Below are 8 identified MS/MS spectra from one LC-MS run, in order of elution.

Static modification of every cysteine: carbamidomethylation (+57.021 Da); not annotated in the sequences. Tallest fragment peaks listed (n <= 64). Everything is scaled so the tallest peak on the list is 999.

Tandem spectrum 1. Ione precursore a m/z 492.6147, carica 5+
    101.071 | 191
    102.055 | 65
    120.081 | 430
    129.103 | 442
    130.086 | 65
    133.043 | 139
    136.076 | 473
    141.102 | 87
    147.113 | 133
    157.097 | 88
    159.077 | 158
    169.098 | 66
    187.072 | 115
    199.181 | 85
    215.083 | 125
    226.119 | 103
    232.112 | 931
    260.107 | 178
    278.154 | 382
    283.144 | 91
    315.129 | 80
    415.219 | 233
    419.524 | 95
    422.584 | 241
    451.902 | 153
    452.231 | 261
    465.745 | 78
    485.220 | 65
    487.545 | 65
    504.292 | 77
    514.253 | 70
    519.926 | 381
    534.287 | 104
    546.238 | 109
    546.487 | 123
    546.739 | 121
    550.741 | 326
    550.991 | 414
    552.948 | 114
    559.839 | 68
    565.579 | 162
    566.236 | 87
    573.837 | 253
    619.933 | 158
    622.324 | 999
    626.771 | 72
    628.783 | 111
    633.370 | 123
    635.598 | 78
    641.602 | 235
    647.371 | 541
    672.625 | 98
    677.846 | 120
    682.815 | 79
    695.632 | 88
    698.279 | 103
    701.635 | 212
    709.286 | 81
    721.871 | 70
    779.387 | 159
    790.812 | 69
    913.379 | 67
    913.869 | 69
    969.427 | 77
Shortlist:
  CVPSGTYGNKHECPCYRDMK [0.90]
Formula: C101H155N31O33S4
Assigned peaks:
    101.071 | 191 ?
    102.055 | 65 imm E
    120.081 | 430 ?
    129.103 | 442 y1-H2O
    130.086 | 65 y1-NH3
    133.043 | 139 a1
    136.076 | 473 imm Y
    141.102 | 87 ?
    147.113 | 133 y1
    157.097 | 88 ?
    159.077 | 158 ?
    169.098 | 66 ?
    187.072 | 115 ?
    199.181 | 85 ?
    215.083 | 125 ?
    226.119 | 103 ?
    232.112 | 931 a2
    260.107 | 178 b2
    278.154 | 382 y2
    283.144 | 91 ?
    315.129 | 80 ?
    415.219 | 233 ?
    419.524 | 95 ?
    422.584 | 241 ?
    451.902 | 153 ?
    452.231 | 261 ?
    465.745 | 78 ?
    485.220 | 65 y7^2
    487.545 | 65 ?
    504.292 | 77 ?
    514.253 | 70 ?
    519.926 | 381 ?
    534.287 | 104 ?
    546.238 | 109 ?
    546.487 | 123 ?
    546.739 | 121 ?
    550.741 | 326 ?
    550.991 | 414 ?
    552.948 | 114 ?
    559.839 | 68 ?
    565.579 | 162 y13^3
    566.236 | 87 ?
    573.837 | 253 ?
    619.933 | 158 y14^3
    622.324 | 999 ?
    626.771 | 72 ?
    628.783 | 111 ?
    633.370 | 123 ?
    635.598 | 78 ?
    641.602 | 235 ?
    647.371 | 541 ?
    672.625 | 98 y16^3
    677.846 | 120 ?
    682.815 | 79 ?
    695.632 | 88 ?
    698.279 | 103 y10^2
    701.635 | 212 y17^3
    709.286 | 81 ?
    721.871 | 70 ?
    779.387 | 159 ?
    790.812 | 69 ?
    913.379 | 67 ?
    913.869 | 69 ?
    969.427 | 77 y7

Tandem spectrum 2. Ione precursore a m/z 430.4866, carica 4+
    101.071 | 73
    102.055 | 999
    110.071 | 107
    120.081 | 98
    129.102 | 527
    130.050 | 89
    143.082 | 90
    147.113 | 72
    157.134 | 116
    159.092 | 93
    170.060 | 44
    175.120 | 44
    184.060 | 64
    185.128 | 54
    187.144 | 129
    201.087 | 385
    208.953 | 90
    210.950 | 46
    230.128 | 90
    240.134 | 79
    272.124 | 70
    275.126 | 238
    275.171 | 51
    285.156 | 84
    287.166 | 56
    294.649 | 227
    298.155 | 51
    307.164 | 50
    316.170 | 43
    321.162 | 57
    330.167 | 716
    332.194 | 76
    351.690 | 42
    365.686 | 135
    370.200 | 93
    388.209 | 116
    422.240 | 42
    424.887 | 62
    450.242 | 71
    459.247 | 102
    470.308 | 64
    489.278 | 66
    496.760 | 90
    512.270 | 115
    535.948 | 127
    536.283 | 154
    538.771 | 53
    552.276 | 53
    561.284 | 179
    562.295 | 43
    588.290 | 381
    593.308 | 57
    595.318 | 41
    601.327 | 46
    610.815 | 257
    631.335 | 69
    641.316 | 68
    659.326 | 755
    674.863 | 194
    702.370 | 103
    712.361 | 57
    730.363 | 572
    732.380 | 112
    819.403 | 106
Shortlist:
  LAWKVEGSSGSKQVSR [0.99]
Formula: C74H123N23O24
Assigned peaks:
    101.071 | 73 imm Q
    102.055 | 999 imm E
    110.071 | 107 ?
    120.081 | 98 ?
    129.102 | 527 ?
    130.050 | 89 ?
    143.082 | 90 ?
    147.113 | 72 ?
    157.134 | 116 a2
    159.092 | 93 imm W
    170.060 | 44 ?
    175.120 | 44 y1
    184.060 | 64 ?
    185.128 | 54 b2
    187.144 | 129 ?
    201.087 | 385 ?
    208.953 | 90 ?
    210.950 | 46 ?
    230.128 | 90 ?
    240.134 | 79 ?
    272.124 | 70 ?
    275.126 | 238 ?
    275.171 | 51 ?
    285.156 | 84 ?
    287.166 | 56 ?
    294.649 | 227 ?
    298.155 | 51 ?
    307.164 | 50 ?
    316.170 | 43 ?
    321.162 | 57 ?
    330.167 | 716 ?
    332.194 | 76 ?
    351.690 | 42 ?
    365.686 | 135 ?
    370.200 | 93 ?
    388.209 | 116 ?
    422.240 | 42 ?
    424.887 | 62 ?
    450.242 | 71 y13^3
    459.247 | 102 y9-H2O^2
    470.308 | 64 ?
    489.278 | 66 y4
    496.760 | 90 y10^2
    512.270 | 115 y14^3
    535.948 | 127 y15^3
    536.283 | 154 y15^3+i
    538.771 | 53 ?
    552.276 | 53 y11-H2O^2
    561.284 | 179 y11^2
    562.295 | 43 ?
    588.290 | 381 ?
    593.308 | 57 ?
    595.318 | 41 ?
    601.327 | 46 ?
    610.815 | 257 y12^2
    631.335 | 69 ?
    641.316 | 68 ?
    659.326 | 755 ?
    674.863 | 194 y13^2
    702.370 | 103 ?
    712.361 | 57 ?
    730.363 | 572 ?
    732.380 | 112 ?
    819.403 | 106 ?

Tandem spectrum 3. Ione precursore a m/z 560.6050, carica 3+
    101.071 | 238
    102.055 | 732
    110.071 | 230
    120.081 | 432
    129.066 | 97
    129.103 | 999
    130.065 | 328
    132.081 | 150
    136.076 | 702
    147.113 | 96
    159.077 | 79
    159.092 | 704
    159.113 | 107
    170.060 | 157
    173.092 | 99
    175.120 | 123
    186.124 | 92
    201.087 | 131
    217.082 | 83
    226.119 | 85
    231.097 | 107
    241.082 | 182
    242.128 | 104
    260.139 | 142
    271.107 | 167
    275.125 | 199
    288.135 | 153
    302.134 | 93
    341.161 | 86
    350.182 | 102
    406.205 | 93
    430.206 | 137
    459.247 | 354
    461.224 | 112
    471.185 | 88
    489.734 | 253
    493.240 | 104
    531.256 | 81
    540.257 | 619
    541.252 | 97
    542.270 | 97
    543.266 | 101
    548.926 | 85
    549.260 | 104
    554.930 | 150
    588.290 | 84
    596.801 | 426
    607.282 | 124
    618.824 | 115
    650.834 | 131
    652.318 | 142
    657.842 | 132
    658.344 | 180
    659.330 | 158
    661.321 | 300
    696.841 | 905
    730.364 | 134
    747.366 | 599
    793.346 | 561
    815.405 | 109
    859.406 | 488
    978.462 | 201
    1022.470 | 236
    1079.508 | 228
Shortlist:
  WTAEITGKGENSGSSR [0.99]
Formula: C69H110N22O27
Assigned peaks:
    101.071 | 238 ?
    102.055 | 732 imm E
    110.071 | 230 ?
    120.081 | 432 ?
    129.066 | 97 ?
    129.103 | 999 ?
    130.065 | 328 ?
    132.081 | 150 ?
    136.076 | 702 ?
    147.113 | 96 ?
    159.077 | 79 internal TG
    159.092 | 704 imm W
    159.113 | 107 ?
    170.060 | 157 ?
    173.092 | 99 internal TA
    175.120 | 123 y1
    186.124 | 92 internal GK
    201.087 | 131 internal AE
    217.082 | 83 ?
    226.119 | 85 ?
    231.097 | 107 ?
    241.082 | 182 ?
    242.128 | 104 ?
    260.139 | 142 a2
    271.107 | 167 ?
    275.125 | 199 ?
    288.135 | 153 b2
    302.134 | 93 internal TAE
    341.161 | 86 b3-H2O
    350.182 | 102 ?
    406.205 | 93 y4
    430.206 | 137 ?
    459.247 | 354 ?
    461.224 | 112 y9^2
    471.185 | 88 ?
    489.734 | 253 y10^2
    493.240 | 104 y5
    531.256 | 81 y11-H2O^2
    540.257 | 619 y11^2
    541.252 | 97 ?
    542.270 | 97 ?
    543.266 | 101 ?
    548.926 | 85 ?
    549.260 | 104 ?
    554.930 | 150 prec-NH3^3
    588.290 | 84 y12-NH3^2
    596.801 | 426 y12^2
    607.282 | 124 y6
    618.824 | 115 ?
    650.834 | 131 ?
    652.318 | 142 y13-H2O^2
    657.842 | 132 ?
    658.344 | 180 ?
    659.330 | 158 ?
    661.321 | 300 y13^2
    696.841 | 905 y14^2
    730.364 | 134 ?
    747.366 | 599 y15^2
    793.346 | 561 y8
    815.405 | 109 ?
    859.406 | 488 ?
    978.462 | 201 y10
    1022.470 | 236 ?
    1079.508 | 228 y11

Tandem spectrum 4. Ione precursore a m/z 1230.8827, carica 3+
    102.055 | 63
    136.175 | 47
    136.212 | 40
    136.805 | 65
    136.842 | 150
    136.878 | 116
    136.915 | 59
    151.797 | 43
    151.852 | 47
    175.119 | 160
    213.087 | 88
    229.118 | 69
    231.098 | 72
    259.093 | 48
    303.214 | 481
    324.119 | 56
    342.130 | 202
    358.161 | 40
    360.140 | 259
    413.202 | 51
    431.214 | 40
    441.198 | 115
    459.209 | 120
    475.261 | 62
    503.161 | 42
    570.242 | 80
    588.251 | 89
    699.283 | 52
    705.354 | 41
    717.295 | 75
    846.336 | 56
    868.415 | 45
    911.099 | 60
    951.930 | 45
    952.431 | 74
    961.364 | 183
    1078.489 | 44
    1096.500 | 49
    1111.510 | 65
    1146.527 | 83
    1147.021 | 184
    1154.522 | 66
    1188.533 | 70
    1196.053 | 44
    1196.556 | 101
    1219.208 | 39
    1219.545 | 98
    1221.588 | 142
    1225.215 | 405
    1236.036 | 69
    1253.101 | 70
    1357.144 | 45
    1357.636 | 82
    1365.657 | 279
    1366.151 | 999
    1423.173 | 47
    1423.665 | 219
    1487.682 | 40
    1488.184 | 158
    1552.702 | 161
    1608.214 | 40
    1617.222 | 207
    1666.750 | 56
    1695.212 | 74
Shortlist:
  ETEVEEEDPELVTCKHQCQQPQQYTEGDKR [0.99]
Formula: C151H236N44O60S2
Assigned peaks:
    102.055 | 63 a1
    136.175 | 47 ?
    136.212 | 40 ?
    136.805 | 65 ?
    136.842 | 150 ?
    136.878 | 116 ?
    136.915 | 59 ?
    151.797 | 43 ?
    151.852 | 47 ?
    175.119 | 160 y1
    213.087 | 88 b2-H2O
    229.118 | 69 internal EV
    231.098 | 72 b2
    259.093 | 48 internal EE
    303.214 | 481 y2
    324.119 | 56 ?
    342.130 | 202 b3-H2O
    358.161 | 40 internal EVE
    360.140 | 259 b3
    413.202 | 51 ?
    431.214 | 40 a4
    441.198 | 115 b4-H2O
    459.209 | 120 b4
    475.261 | 62 y4
    503.161 | 42 internal EEED
    570.242 | 80 b5-H2O
    588.251 | 89 b5
    699.283 | 52 b6-H2O
    705.354 | 41 y6
    717.295 | 75 b6
    846.336 | 56 b7
    868.415 | 45 y7
    911.099 | 60 ?
    951.930 | 45 y15^2
    952.431 | 74 y15^2+i
    961.364 | 183 b8
    1078.489 | 44 ?
    1096.500 | 49 ?
    1111.510 | 65 ?
    1146.527 | 83 y18^2
    1147.021 | 184 y18^2+i
    1154.522 | 66 ?
    1188.533 | 70 ?
    1196.053 | 44 y19^2
    1196.556 | 101 y19^2+i
    1219.208 | 39 ?
    1219.545 | 98 ?
    1221.588 | 142 y10
    1225.215 | 405 prec-NH3^3
    1236.036 | 69 ?
    1253.101 | 70 ?
    1357.144 | 45 ?
    1357.636 | 82 ?
    1365.657 | 279 ?
    1366.151 | 999 ?
    1423.173 | 47 ?
    1423.665 | 219 ?
    1487.682 | 40 y24^2
    1488.184 | 158 ?
    1552.702 | 161 ?
    1608.214 | 40 y26-NH3^2
    1617.222 | 207 ?
    1666.750 | 56 ?
    1695.212 | 74 ?

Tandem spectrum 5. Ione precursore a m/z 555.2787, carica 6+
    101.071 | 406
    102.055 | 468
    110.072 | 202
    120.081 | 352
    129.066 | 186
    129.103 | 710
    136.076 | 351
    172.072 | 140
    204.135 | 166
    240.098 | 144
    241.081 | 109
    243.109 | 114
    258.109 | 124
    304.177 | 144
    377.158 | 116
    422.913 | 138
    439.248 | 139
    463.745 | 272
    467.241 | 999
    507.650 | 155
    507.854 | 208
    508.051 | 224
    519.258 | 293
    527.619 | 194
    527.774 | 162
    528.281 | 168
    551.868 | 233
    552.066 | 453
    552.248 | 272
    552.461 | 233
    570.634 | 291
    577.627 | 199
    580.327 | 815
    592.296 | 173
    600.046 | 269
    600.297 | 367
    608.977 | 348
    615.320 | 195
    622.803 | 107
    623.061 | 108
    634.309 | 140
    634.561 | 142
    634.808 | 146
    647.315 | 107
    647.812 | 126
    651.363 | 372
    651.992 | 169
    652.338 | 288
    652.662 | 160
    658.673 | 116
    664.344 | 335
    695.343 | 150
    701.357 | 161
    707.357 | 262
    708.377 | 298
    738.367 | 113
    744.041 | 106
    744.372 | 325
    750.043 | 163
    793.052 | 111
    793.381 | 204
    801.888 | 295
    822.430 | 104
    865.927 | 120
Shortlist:
  RFYLAGNQEQEFLKYQQEQGGHQSQKGK [0.99]
Formula: C146H220N44O46
Assigned peaks:
    101.071 | 406 imm Q
    102.055 | 468 imm E
    110.072 | 202 imm H
    120.081 | 352 imm F
    129.066 | 186 internal AG
    129.103 | 710 y1-H2O
    136.076 | 351 imm Y
    172.072 | 140 internal GN
    204.135 | 166 y2
    240.098 | 144 internal QE-H2O
    241.081 | 109 ?
    243.109 | 114 internal NQ
    258.109 | 124 internal QE
    304.177 | 144 b2
    377.158 | 116 ?
    422.913 | 138 ?
    439.248 | 139 a3
    463.745 | 272 y9^2
    467.241 | 999 b3
    507.650 | 155 ?
    507.854 | 208 ?
    508.051 | 224 ?
    519.258 | 293 y10-NH3^2
    527.619 | 194 ?
    527.774 | 162 y10^2
    528.281 | 168 y10^2+i
    551.868 | 233 ?
    552.066 | 453 ?
    552.248 | 272 ?
    552.461 | 233 ?
    570.634 | 291 ?
    577.627 | 199 y15^3
    580.327 | 815 b4
    592.296 | 173 y11^2
    600.046 | 269 ?
    600.297 | 367 ?
    608.977 | 348 ?
    615.320 | 195 y16^3
    622.803 | 107 ?
    623.061 | 108 ?
    634.309 | 140 ?
    634.561 | 142 ?
    634.808 | 146 ?
    647.315 | 107 y12-H2O^2
    647.812 | 126 y12-NH3^2
    651.363 | 372 b5
    651.992 | 169 ?
    652.338 | 288 ?
    652.662 | 160 ?
    658.673 | 116 ?
    664.344 | 335 y17^3
    695.343 | 150 ?
    701.357 | 161 ?
    707.357 | 262 y18^3
    708.377 | 298 ?
    738.367 | 113 ?
    744.041 | 106 ?
    744.372 | 325 ?
    750.043 | 163 y19^3
    793.052 | 111 y20^3
    793.381 | 204 y14-NH3^2
    801.888 | 295 y14^2
    822.430 | 104 b7
    865.927 | 120 y15^2

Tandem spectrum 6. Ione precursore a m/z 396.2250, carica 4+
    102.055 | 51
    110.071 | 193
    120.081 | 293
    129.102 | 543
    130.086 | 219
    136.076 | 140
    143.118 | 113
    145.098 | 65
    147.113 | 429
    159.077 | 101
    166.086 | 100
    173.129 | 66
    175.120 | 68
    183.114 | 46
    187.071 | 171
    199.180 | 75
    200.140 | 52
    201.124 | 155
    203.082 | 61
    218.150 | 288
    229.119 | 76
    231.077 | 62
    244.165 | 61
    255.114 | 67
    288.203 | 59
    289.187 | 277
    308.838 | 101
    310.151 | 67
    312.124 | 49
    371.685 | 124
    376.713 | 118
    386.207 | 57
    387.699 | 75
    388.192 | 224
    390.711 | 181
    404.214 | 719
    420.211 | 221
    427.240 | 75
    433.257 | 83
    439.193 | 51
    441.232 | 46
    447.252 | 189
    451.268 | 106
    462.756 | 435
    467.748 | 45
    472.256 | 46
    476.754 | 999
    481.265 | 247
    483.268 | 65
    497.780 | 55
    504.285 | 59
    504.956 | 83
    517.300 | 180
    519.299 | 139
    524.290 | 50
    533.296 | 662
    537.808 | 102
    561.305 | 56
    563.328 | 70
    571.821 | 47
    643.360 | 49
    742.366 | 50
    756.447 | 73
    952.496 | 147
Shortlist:
  ATHEFRPILIDAAK [0.99]
Formula: C72H116N20O20
Assigned peaks:
    102.055 | 51 imm E
    110.071 | 193 imm H
    120.081 | 293 imm F
    129.102 | 543 y1-H2O
    130.086 | 219 y1-NH3
    136.076 | 140 ?
    143.118 | 113 ?
    145.098 | 65 y3^2
    147.113 | 429 y1
    159.077 | 101 internal DA-CO
    166.086 | 100 ?
    173.129 | 66 ?
    175.120 | 68 ?
    183.114 | 46 ?
    187.071 | 171 internal DA
    199.180 | 75 ?
    200.140 | 52 y2-H2O
    201.124 | 155 y2-NH3
    203.082 | 61 ?
    218.150 | 288 y2
    229.119 | 76 internal ID
    231.077 | 62 ?
    244.165 | 61 ?
    255.114 | 67 ?
    288.203 | 59 ?
    289.187 | 277 y3
    308.838 | 101 ?
    310.151 | 67 b3
    312.124 | 49 ?
    371.685 | 124 b6^2
    376.713 | 118 ?
    386.207 | 57 y4-H2O
    387.699 | 75 ?
    388.192 | 224 ?
    390.711 | 181 ?
    404.214 | 719 y4
    420.211 | 221 b7^2
    427.240 | 75 ?
    433.257 | 83 ?
    439.193 | 51 b4
    441.232 | 46 ?
    447.252 | 189 ?
    451.268 | 106 ?
    462.756 | 435 ?
    467.748 | 45 b8-H2O^2
    472.256 | 46 ?
    476.754 | 999 b8^2
    481.265 | 247 ?
    483.268 | 65 ?
    497.780 | 55 ?
    504.285 | 59 y13^3
    504.956 | 83 ?
    517.300 | 180 y5
    519.299 | 139 ?
    524.290 | 50 b9-H2O^2
    533.296 | 662 b9^2
    537.808 | 102 ?
    561.305 | 56 ?
    563.328 | 70 ?
    571.821 | 47 ?
    643.360 | 49 ?
    742.366 | 50 b6
    756.447 | 73 ?
    952.496 | 147 b8

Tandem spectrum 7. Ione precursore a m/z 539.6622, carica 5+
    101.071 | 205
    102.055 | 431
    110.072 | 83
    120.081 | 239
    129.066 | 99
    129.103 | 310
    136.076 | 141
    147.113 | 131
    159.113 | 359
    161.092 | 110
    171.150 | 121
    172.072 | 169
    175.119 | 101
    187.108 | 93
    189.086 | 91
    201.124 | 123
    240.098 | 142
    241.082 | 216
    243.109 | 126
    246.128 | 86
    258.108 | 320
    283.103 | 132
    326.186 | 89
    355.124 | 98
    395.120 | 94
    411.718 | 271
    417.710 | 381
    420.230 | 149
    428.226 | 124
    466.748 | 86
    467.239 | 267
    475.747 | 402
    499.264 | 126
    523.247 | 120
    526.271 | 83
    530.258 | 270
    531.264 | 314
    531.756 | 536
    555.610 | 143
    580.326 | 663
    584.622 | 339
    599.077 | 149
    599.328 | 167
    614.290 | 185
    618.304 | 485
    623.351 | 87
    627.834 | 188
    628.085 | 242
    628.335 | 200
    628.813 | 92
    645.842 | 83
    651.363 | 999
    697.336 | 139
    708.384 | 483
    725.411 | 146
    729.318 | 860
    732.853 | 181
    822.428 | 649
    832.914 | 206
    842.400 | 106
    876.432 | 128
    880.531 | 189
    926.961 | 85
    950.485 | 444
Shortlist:
  RVGDADDITSSLAHAHVDWRETDK [0.99]
Formula: C113H176N36O41
Assigned peaks:
    101.071 | 205 ?
    102.055 | 431 imm E
    110.072 | 83 imm H
    120.081 | 239 b2-NH3^2
    129.066 | 99 ?
    129.103 | 310 y1-H2O
    136.076 | 141 ?
    147.113 | 131 y1
    159.113 | 359 ?
    161.092 | 110 ?
    171.150 | 121 ?
    172.072 | 169 ?
    175.119 | 101 ?
    187.108 | 93 ?
    189.086 | 91 ?
    201.124 | 123 ?
    240.098 | 142 ?
    241.082 | 216 ?
    243.109 | 126 ?
    246.128 | 86 ?
    258.108 | 320 ?
    283.103 | 132 ?
    326.186 | 89 ?
    355.124 | 98 ?
    395.120 | 94 ?
    411.718 | 271 ?
    417.710 | 381 y6^2
    420.230 | 149 ?
    428.226 | 124 b4
    466.748 | 86 ?
    467.239 | 267 ?
    475.747 | 402 ?
    499.264 | 126 b5
    523.247 | 120 ?
    526.271 | 83 ?
    530.258 | 270 ?
    531.264 | 314 ?
    531.756 | 536 ?
    555.610 | 143 y14^3
    580.326 | 663 ?
    584.622 | 339 y15^3
    599.077 | 149 ?
    599.328 | 167 ?
    614.290 | 185 b6
    618.304 | 485 y16^3
    623.351 | 87 ?
    627.834 | 188 ?
    628.085 | 242 ?
    628.335 | 200 ?
    628.813 | 92 ?
    645.842 | 83 ?
    651.363 | 999 ?
    697.336 | 139 y11^2
    708.384 | 483 ?
    725.411 | 146 ?
    729.318 | 860 b7
    732.853 | 181 y12^2
    822.428 | 649 ?
    832.914 | 206 y14^2
    842.400 | 106 b8
    876.432 | 128 y15^2
    880.531 | 189 ?
    926.961 | 85 y16^2
    950.485 | 444 ?

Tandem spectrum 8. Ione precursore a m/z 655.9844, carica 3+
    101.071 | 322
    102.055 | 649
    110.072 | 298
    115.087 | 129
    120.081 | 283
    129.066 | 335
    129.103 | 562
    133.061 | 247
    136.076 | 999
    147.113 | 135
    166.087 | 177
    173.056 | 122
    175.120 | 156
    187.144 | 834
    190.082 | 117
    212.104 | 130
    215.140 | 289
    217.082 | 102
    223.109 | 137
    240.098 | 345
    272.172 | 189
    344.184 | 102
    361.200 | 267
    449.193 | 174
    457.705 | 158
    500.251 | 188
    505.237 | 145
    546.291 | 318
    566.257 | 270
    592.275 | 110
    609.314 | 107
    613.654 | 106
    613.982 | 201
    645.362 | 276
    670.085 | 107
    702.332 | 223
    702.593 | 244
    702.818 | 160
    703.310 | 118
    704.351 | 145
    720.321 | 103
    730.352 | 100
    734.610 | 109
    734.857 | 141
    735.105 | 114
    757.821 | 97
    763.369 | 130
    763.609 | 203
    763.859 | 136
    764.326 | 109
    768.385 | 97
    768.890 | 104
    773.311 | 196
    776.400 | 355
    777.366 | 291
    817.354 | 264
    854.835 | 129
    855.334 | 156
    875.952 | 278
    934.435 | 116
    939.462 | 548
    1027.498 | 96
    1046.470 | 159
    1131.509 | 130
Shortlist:
  VGECEKNPLYMVGGEGVK [0.90]
Formula: C84H136N22O28S2
Assigned peaks:
    101.071 | 322 ?
    102.055 | 649 imm E
    110.072 | 298 ?
    115.087 | 129 ?
    120.081 | 283 ?
    129.066 | 335 ?
    129.103 | 562 a2
    133.061 | 247 ?
    136.076 | 999 imm Y
    147.113 | 135 y1
    166.087 | 177 ?
    173.056 | 122 ?
    175.120 | 156 ?
    187.144 | 834 ?
    190.082 | 117 ?
    212.104 | 130 ?
    215.140 | 289 ?
    217.082 | 102 ?
    223.109 | 137 ?
    240.098 | 345 ?
    272.172 | 189 ?
    344.184 | 102 ?
    361.200 | 267 ?
    449.193 | 174 b8-NH3^2
    457.705 | 158 b8^2
    500.251 | 188 ?
    505.237 | 145 b9-H2O^2
    546.291 | 318 y6
    566.257 | 270 ?
    592.275 | 110 ?
    609.314 | 107 ?
    613.654 | 106 ?
    613.982 | 201 ?
    645.362 | 276 y7
    670.085 | 107 ?
    702.332 | 223 b12-NH3^2
    702.593 | 244 ?
    702.818 | 160 ?
    703.310 | 118 b6
    704.351 | 145 ?
    720.321 | 103 ?
    730.352 | 100 b13-H2O^2
    734.610 | 109 ?
    734.857 | 141 ?
    735.105 | 114 ?
    757.821 | 97 ?
    763.369 | 130 ?
    763.609 | 203 ?
    763.859 | 136 ?
    764.326 | 109 ?
    768.385 | 97 ?
    768.890 | 104 ?
    773.311 | 196 ?
    776.400 | 355 y8
    777.366 | 291 ?
    817.354 | 264 b7
    854.835 | 129 ?
    855.334 | 156 ?
    875.952 | 278 ?
    934.435 | 116 ?
    939.462 | 548 y9
    1027.498 | 96 b9
    1046.470 | 159 ?
    1131.509 | 130 ?

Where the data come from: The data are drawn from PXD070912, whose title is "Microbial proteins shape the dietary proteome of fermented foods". Experimental condition: material: tempeh; extract: SDS lysate, S-Trap tryptic peptides. Protein cleavage by trypsin. Data were collected with HCD fragmentation on Orbitrap Exploris 480.